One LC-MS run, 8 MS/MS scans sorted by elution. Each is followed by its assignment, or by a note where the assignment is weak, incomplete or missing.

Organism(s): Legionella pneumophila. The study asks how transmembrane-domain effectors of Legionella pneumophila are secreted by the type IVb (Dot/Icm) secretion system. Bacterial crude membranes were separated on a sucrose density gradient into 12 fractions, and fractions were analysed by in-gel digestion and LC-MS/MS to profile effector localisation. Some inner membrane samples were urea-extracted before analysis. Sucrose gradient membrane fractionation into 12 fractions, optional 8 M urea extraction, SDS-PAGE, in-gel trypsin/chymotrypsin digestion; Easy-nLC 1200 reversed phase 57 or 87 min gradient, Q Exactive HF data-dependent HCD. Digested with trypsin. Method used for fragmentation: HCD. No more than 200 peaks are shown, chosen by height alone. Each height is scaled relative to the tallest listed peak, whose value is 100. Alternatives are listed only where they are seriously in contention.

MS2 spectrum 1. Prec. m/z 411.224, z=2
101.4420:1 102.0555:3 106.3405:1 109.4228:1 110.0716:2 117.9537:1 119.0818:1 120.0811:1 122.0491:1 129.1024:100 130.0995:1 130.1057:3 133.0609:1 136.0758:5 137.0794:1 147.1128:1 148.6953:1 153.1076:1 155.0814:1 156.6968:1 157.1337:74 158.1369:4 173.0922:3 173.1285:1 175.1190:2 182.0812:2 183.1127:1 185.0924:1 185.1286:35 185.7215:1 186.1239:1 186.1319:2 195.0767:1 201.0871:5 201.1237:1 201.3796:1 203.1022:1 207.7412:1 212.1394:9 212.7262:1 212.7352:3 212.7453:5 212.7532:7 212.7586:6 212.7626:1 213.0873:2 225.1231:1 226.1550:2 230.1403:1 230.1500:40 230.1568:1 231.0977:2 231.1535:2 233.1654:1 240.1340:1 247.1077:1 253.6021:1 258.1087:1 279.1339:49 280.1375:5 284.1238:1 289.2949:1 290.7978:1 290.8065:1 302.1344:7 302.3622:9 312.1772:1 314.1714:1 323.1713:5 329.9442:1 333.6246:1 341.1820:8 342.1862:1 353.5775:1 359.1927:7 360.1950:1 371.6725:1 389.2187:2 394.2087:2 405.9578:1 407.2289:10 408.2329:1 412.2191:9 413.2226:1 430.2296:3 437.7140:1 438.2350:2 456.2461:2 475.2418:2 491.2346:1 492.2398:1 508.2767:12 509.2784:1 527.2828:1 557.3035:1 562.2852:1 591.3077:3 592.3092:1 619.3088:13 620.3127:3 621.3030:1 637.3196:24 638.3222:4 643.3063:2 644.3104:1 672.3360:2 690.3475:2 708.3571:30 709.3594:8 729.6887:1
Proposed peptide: LAEIM[+15.9949]TK [40%]
Observed mass: 820.433 Da
What each peak is: [(102.0555, "immonium E"), (129.1024, "y1-H2O"), (130.1057, "y1-H2O 13C"), (147.1128, "y1"), (157.1337, "a2"), (158.1369, "a2 13C"), (173.0922, "internal-AE-CO"), (185.1286, "b2"), (186.1319, "b2 13C"), (201.0871, "internal-AE"), (230.1500, "y2-H2O"), (231.1535, "y2-H2O 13C"), (314.1714, "b3"), (508.2767, "y4"), (509.2784, "y4 13C"), (619.3088, "y5-H2O"), (620.3127, "y5-H2O 13C"), (637.3196, "y5"), (638.3222, "y5 13C"), (690.3475, "y6-H2O"), (708.3571, "y6"), (709.3594, "y6 13C")]

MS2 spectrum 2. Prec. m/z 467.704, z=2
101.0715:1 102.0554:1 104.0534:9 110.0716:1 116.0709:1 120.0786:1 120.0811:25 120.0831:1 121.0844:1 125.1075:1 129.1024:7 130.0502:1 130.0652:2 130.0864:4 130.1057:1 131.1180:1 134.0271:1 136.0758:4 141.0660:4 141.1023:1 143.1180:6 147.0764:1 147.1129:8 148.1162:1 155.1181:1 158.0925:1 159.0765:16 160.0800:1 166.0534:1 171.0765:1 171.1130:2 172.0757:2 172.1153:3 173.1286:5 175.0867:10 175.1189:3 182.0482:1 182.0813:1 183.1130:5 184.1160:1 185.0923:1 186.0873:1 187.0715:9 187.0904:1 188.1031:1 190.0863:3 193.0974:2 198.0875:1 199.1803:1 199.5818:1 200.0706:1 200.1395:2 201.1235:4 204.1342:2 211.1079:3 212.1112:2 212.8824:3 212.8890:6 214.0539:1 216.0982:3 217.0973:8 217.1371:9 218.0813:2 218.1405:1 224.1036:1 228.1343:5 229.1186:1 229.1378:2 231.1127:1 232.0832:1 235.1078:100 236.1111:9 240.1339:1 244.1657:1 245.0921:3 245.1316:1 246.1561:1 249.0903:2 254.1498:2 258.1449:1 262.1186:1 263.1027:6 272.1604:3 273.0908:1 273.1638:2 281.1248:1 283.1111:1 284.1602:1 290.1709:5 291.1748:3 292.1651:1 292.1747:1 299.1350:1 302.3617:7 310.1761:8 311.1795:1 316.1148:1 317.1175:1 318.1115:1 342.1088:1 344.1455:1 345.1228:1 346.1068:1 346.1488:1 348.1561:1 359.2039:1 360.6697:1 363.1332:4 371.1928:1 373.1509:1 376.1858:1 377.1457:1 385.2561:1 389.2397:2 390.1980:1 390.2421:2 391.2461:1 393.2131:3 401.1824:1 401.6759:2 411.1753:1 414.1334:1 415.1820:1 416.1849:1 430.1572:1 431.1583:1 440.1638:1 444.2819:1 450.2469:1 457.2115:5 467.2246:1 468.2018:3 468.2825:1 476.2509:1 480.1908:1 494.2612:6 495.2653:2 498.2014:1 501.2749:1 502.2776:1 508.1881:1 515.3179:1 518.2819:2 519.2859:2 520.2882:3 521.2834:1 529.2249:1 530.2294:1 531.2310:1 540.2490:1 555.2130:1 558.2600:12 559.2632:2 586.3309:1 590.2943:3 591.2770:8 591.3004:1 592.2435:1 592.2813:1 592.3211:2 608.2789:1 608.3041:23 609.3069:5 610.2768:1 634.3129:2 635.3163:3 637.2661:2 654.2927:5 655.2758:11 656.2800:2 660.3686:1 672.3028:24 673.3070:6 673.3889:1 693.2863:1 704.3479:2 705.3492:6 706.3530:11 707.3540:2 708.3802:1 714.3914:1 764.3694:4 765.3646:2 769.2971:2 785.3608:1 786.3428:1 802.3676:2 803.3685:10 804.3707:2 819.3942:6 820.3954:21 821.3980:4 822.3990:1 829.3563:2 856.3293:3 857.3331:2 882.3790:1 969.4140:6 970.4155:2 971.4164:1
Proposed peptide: DFNTM[+15.9949]YK [90%]
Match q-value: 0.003 | Source protein: Uncharacterized protein (Q9RDY7) | Observed mass: 933.393 Da
What each peak is: [(104.0534, "immonium M"), (120.0811, "immonium F"), (121.0844, "immonium F 13C"), (129.1024, "y1-H2O"), (130.0864, "y1-NH3"), (136.0758, "immonium Y"), (147.1129, "y1"), (148.1162, "y1 13C"), (188.1031, "internal-NT-CO"), (198.0875, "internal-NT-H2O"), (216.0982, "internal-NT"), (235.1078, "a2"), (236.1111, "a2 13C"), (245.0921, "b2-H2O"), (249.0903, "internal-TM[+15.9949]"), (262.1186, "internal-FN"), (263.1027, "b2"), (292.1651, "y2-H2O"), (310.1761, "y2"), (311.1795, "y2 13C"), (345.1228, "internal-NTM[+15.9949]-H2O"), (363.1332, "internal-NTM[+15.9949]"), (377.1457, "b3"), (393.2131, "y3-CH4SO"), (401.1824, "y6-H2O^2"), (401.6759, "y6-NH3^2"), (457.2115, "y3"), (494.2612, "y4-CH4SO"), (495.2653, "y4-CH4SO 13C"), (540.2490, "y4-H2O"), (558.2600, "y4"), (559.2632, "y4 13C"), (608.3041, "y5-CH4SO"), (609.3069, "y5-CH4SO 13C"), (654.2927, "y5-H2O"), (655.2758, "y5-NH3"), (656.2800, "y5-NH3 13C"), (672.3028, "y5"), (673.3070, "y5 13C")]

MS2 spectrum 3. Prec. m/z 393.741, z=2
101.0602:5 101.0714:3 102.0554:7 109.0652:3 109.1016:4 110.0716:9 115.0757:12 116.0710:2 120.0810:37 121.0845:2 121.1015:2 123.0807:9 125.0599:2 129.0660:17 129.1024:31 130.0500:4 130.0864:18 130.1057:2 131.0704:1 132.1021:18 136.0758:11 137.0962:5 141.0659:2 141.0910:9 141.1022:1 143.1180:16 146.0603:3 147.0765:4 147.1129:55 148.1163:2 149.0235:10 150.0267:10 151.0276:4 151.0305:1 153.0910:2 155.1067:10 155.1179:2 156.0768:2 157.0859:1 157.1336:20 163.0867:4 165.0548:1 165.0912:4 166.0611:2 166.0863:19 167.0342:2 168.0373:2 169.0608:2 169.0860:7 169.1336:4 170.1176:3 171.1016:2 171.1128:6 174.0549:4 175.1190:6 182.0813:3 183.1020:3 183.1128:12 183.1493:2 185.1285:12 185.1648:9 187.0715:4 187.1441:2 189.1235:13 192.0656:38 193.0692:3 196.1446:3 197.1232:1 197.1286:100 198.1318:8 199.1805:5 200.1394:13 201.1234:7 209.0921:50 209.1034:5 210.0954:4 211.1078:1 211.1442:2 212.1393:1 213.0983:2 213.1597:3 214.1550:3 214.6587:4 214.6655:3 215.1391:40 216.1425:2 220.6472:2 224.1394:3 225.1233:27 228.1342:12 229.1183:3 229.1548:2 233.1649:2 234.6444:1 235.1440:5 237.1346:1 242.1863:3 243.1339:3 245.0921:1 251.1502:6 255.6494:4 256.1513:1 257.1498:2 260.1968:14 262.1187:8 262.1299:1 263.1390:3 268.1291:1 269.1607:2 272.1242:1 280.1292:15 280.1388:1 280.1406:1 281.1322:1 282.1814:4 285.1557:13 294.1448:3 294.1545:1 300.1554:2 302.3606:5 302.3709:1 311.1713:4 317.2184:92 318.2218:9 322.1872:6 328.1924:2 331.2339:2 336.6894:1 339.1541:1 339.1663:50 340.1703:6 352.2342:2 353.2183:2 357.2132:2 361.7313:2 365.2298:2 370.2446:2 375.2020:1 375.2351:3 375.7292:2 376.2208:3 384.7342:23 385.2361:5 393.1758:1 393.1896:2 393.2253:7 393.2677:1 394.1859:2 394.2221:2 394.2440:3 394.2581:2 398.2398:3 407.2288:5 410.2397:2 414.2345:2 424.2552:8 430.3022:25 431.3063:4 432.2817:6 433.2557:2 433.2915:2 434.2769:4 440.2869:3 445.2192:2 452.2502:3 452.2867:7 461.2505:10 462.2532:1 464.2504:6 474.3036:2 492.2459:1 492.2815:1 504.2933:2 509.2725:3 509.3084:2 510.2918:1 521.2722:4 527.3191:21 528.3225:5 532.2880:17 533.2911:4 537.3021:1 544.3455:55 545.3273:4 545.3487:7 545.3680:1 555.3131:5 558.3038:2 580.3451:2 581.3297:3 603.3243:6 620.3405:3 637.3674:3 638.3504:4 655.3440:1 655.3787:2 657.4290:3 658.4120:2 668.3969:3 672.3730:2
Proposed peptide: EINIGLK [95%]
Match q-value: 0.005 | Observed mass: 785.467 Da
What each peak is: [(102.0554, "a1"), (129.1024, "y1-H2O"), (130.0864, "y1-NH3"), (130.1057, "y1-H2O 13C"), (147.1129, "y1"), (148.1163, "y1 13C"), (215.1391, "a2"), (216.1425, "a2 13C"), (225.1233, "b2-H2O"), (242.1863, "y2-H2O"), (243.1339, "b2"), (260.1968, "y2"), (285.1557, "internal-NIG"), (317.2184, "y3"), (318.2218, "y3 13C"), (339.1663, "b3-H2O"), (340.1703, "b3-H2O 13C"), (384.7342, "parent-H2O^2"), (385.2361, "parent-H2O^2 13C"), (398.2398, "internal-INIG"), (430.3022, "y4"), (431.3063, "y4 13C"), (452.2502, "b4-H2O"), (509.2725, "b5-H2O"), (527.3191, "y5-NH3"), (528.3225, "y5-NH3 13C"), (544.3455, "y5"), (545.3487, "y5 13C"), (657.4290, "y6")]

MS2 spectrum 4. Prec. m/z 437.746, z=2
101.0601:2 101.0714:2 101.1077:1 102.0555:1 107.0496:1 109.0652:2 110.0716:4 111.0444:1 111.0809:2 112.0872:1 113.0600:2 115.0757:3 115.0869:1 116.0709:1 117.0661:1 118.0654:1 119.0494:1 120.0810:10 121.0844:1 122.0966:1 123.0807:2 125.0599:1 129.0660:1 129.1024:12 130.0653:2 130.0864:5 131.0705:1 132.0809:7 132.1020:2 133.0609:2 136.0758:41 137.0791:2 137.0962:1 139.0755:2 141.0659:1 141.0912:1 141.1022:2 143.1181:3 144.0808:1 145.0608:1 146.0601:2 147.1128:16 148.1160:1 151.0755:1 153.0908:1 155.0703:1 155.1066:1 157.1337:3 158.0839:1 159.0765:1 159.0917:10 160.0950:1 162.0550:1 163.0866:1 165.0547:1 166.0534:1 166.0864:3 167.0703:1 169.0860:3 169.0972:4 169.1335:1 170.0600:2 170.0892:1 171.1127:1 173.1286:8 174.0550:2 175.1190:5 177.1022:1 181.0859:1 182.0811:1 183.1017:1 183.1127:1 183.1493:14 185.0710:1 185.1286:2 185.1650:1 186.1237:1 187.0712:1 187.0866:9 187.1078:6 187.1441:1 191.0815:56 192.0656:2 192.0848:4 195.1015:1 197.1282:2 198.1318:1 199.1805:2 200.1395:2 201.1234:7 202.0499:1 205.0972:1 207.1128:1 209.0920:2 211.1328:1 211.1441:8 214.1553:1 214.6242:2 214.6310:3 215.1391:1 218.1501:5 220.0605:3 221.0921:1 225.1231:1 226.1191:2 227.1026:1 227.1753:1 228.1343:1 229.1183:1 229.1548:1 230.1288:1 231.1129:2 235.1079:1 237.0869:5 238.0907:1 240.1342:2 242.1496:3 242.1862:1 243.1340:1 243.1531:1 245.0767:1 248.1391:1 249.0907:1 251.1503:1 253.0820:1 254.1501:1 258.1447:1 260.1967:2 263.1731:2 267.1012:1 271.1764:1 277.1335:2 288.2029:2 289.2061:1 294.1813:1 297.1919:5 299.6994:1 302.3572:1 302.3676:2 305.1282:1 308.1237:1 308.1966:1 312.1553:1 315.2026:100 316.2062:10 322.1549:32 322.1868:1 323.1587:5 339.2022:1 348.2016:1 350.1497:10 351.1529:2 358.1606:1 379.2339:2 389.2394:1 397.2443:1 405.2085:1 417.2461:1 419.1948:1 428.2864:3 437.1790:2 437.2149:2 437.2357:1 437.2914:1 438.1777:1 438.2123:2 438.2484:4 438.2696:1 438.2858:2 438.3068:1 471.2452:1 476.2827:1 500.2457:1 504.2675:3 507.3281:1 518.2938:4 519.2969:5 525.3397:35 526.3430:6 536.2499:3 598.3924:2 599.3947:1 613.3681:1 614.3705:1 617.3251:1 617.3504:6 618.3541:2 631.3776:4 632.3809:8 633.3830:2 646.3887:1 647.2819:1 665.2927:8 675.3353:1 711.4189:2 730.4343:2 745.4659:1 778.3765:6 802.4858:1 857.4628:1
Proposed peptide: YWPIPAK [95%]
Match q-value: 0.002 | Observed mass: 873.477 Da
What each peak is: [(101.1077, "immonium K"), (129.1024, "y1-H2O"), (130.0864, "y1-NH3"), (136.0758, "immonium Y"), (137.0791, "immonium Y 13C"), (141.1022, "internal-PA-CO"), (147.1128, "y1"), (148.1160, "y1 13C"), (159.0917, "immonium W"), (160.0950, "immonium W 13C"), (169.0972, "internal-PA"), (183.1493, "internal-PI-CO"), (200.1395, "y2-H2O"), (201.1234, "y2-NH3"), (211.1441, "internal-PI"), (218.1501, "y2"), (263.1731, "y5^2"), (297.1919, "y3-H2O"), (308.1966, "internal-PIP"), (315.2026, "y3"), (316.2062, "y3 13C"), (322.1549, "a2"), (323.1587, "a2 13C"), (350.1497, "b2"), (351.1529, "b2 13C"), (379.2339, "internal-PIPA"), (428.2864, "y4"), (525.3397, "y5"), (526.3430, "y5 13C"), (711.4189, "y6")]
Further peaks fit a co-eluting peptide: AGILTELR [z=2] - b2 129.0660, y1 175.1190, b3 242.1496, y2 288.2029, y3 417.2461, y4 518.2938, y5 631.3776

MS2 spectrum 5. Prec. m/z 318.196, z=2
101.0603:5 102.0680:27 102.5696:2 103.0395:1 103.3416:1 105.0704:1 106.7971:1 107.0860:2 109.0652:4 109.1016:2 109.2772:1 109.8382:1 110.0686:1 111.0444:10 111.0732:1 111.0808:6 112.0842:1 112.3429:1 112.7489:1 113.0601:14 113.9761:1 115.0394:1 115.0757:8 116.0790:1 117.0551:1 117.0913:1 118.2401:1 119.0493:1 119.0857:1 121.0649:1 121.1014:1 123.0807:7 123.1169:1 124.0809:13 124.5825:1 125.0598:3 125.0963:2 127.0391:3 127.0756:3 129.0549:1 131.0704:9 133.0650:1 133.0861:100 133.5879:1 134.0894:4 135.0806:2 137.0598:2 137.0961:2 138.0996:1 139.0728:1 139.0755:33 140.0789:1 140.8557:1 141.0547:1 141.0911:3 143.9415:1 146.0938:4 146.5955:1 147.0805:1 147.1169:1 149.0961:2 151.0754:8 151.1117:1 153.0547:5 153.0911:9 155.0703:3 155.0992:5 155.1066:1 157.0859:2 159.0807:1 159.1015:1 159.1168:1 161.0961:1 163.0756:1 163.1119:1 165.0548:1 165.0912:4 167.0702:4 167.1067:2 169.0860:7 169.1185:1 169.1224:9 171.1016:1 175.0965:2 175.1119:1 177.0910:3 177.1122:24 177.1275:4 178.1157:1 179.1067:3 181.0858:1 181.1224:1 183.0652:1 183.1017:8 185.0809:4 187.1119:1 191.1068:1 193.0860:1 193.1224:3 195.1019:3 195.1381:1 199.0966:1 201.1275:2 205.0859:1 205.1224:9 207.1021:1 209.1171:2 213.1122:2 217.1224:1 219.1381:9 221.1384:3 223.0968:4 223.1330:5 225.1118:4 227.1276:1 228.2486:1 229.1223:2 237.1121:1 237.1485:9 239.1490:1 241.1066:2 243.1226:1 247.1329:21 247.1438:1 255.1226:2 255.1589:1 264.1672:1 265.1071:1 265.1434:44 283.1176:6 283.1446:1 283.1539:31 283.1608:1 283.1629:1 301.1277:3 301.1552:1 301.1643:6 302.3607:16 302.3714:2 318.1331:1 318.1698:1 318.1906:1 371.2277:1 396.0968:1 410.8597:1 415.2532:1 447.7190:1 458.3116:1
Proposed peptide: unassigned
Observed mass: 634.377 Da

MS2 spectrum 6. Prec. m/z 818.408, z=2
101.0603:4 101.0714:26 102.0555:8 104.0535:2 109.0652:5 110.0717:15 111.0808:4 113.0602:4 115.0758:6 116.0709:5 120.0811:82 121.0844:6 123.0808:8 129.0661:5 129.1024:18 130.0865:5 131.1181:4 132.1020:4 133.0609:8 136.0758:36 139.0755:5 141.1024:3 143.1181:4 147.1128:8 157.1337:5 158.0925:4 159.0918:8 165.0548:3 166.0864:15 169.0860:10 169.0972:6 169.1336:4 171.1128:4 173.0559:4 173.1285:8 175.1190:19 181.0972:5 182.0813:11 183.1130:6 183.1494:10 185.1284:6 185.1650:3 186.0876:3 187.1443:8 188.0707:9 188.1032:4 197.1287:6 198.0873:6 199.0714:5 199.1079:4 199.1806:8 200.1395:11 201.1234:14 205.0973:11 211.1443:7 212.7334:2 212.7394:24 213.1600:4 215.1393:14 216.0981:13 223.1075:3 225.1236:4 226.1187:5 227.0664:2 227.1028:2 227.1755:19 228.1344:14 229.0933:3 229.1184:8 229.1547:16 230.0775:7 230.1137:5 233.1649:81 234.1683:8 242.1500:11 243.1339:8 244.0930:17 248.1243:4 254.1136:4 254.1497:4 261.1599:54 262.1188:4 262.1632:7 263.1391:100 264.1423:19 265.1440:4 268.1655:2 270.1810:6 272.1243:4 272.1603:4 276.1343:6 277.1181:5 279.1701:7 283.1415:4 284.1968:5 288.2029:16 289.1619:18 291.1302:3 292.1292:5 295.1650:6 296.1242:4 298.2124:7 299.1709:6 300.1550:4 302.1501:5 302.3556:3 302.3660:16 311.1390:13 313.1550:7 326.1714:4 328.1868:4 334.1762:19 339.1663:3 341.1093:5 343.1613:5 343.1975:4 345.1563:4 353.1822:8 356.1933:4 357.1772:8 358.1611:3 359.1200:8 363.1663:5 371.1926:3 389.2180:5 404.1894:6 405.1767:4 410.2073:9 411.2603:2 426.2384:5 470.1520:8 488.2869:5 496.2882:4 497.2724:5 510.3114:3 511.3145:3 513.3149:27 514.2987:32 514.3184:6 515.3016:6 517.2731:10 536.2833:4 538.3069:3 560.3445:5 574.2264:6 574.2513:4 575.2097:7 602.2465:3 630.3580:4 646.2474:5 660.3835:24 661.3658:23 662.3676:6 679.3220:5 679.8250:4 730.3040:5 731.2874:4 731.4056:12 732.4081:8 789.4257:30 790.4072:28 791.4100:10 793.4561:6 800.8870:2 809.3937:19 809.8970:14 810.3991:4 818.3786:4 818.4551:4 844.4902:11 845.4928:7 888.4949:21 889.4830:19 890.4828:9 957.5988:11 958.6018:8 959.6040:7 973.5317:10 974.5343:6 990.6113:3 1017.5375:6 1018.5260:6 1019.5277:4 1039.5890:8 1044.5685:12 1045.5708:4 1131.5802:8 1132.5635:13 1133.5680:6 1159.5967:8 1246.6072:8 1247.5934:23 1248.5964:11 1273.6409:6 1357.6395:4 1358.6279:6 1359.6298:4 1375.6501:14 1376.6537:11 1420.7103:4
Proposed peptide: QSFNDAELTILDGGR [90%]
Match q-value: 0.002 | Observed mass: 1634.801 Da
What each peak is: [(101.0714, "a1"), (102.0555, "immonium E"), (120.0811, "immonium F"), (121.0844, "immonium F 13C"), (158.0925, "y1-NH3"), (175.1190, "y1"), (188.1032, "a2"), (198.0873, "b2-H2O"), (199.0714, "b2-NH3"), (216.0981, "b2"), (289.1619, "y3"), (345.1563, "b3-H2O"), (363.1663, "b3"), (404.1894, "y4"), (517.2731, "y5"), (574.2264, "b5-H2O"), (575.2097, "b5-NH3"), (630.3580, "y6"), (646.2474, "b6-NH3"), (731.4056, "y7"), (732.4081, "y7 13C"), (809.3937, "parent-H2O^2"), (809.8970, "parent-H2O^2 13C"), (810.3991, "parent-H2O^2 13C2"), (844.4902, "y8"), (845.4928, "y8 13C"), (973.5317, "y9"), (974.5343, "y9 13C"), (1044.5685, "y10"), (1045.5708, "y10 13C"), (1159.5967, "y11"), (1273.6409, "y12"), (1420.7103, "y13")]

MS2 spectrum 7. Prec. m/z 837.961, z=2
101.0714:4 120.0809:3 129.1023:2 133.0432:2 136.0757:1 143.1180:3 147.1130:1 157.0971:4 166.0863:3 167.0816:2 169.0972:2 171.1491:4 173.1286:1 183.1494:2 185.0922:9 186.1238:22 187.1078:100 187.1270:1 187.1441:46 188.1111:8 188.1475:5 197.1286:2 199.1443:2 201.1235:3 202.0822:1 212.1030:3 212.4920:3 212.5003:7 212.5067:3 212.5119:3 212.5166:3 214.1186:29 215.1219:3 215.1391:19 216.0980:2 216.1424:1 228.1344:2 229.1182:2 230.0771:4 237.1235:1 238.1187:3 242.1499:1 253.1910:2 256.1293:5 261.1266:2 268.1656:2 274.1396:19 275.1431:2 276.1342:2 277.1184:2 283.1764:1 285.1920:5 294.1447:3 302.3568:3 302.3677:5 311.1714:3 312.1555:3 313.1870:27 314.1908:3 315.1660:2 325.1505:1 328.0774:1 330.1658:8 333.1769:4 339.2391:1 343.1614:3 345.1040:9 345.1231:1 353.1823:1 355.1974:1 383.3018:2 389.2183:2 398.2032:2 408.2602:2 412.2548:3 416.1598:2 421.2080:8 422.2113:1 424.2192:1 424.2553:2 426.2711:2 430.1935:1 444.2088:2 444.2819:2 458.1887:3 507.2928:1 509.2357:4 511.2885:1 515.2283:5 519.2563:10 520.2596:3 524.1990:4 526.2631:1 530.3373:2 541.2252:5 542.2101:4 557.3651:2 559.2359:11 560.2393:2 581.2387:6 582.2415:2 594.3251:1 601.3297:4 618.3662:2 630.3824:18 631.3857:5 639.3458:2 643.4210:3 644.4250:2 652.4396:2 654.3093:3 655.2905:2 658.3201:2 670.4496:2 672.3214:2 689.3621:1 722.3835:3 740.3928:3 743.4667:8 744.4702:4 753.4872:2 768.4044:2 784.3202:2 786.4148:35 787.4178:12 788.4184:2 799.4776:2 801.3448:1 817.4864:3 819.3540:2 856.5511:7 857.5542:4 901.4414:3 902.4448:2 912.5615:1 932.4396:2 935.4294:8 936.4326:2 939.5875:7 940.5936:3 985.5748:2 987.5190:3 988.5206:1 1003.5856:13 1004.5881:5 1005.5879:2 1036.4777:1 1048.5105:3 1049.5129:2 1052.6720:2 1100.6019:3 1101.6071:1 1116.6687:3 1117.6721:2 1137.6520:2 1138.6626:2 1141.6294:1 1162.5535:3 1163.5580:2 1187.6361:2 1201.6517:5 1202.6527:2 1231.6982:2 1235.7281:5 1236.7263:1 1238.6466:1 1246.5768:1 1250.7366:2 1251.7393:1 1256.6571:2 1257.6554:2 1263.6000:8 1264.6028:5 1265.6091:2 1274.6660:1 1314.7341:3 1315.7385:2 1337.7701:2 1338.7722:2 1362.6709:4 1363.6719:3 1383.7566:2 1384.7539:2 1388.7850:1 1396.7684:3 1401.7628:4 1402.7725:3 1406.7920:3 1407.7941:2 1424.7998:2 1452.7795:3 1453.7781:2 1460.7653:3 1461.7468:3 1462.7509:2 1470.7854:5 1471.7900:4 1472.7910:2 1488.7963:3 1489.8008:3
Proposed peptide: no peptide assigned
Observed mass: 1673.907 Da

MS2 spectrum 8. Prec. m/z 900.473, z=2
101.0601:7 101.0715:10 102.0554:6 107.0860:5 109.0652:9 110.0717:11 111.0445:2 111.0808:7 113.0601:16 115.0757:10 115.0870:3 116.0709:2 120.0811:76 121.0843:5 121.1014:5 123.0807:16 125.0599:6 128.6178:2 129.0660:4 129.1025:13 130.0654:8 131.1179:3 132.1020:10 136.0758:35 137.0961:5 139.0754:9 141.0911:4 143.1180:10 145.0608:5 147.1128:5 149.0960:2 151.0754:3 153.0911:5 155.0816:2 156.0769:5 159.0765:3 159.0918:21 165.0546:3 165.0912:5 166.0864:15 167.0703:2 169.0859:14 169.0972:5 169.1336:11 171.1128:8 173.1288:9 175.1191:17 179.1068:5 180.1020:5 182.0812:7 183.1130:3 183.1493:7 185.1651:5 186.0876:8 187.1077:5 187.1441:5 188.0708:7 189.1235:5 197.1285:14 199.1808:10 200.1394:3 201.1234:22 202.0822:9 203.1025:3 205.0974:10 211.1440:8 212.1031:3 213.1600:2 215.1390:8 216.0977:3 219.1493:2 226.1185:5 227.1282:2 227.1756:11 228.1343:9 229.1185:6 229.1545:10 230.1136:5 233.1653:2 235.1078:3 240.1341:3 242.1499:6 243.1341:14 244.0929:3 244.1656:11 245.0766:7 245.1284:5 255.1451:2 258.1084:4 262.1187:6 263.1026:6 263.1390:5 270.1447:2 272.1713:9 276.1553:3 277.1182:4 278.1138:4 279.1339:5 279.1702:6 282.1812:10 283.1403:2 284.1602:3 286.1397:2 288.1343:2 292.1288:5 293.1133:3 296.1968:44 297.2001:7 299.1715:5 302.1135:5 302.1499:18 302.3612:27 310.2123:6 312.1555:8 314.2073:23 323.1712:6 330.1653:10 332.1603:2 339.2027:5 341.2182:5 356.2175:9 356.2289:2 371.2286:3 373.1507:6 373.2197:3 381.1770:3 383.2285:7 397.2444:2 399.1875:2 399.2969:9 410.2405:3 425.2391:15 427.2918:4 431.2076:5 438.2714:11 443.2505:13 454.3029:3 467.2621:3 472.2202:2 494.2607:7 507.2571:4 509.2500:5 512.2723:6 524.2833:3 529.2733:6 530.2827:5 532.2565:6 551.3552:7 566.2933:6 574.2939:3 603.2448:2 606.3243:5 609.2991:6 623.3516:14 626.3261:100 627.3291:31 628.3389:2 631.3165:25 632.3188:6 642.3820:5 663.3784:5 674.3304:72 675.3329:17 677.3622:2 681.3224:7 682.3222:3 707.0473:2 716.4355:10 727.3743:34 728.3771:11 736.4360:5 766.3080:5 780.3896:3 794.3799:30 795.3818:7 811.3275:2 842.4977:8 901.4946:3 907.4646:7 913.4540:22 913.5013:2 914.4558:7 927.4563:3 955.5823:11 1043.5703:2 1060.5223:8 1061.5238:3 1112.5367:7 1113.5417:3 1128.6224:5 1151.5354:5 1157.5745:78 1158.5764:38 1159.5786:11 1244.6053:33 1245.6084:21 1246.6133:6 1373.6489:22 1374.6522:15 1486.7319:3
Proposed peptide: LSLLESPFWTPPQER [99%]
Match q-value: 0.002 | Observed mass: 1798.931 Da
What each peak is: [(101.0715, "immonium Q"), (102.0554, "immonium E"), (120.0811, "immonium F"), (121.0843, "immonium F 13C"), (159.0918, "immonium W"), (173.1288, "a2"), (175.1191, "y1"), (183.1130, "b2-H2O"), (201.1234, "b2"), (296.1968, "b3-H2O"), (297.2001, "b3-H2O 13C"), (312.1555, "internal-LES-H2O"), (314.2073, "b3"), (323.1712, "internal-PPQ"), (330.1653, "internal-LES"), (332.1603, "internal-SPF"), (356.2175, "internal-LLE"), (399.2969, "a4"), (427.2918, "b4"), (431.2076, "internal-PFW"), (443.2505, "internal-SLLE"), (529.2733, "y4"), (532.2565, "internal-PFWT"), (609.2991, "y5-NH3"), (626.3261, "y5"), (627.3291, "y5 13C"), (727.3743, "y6"), (728.3771, "y6 13C"), (913.4540, "y7"), (914.4558, "y7 13C"), (1060.5223, "y8"), (1061.5238, "y8 13C"), (1157.5745, "y9"), (1158.5764, "y9 13C"), (1159.5786, "y9 13C2"), (1244.6053, "y10"), (1245.6084, "y10 13C"), (1246.6133, "y10 13C2"), (1373.6489, "y11"), (1374.6522, "y11 13C"), (1486.7319, "y12")]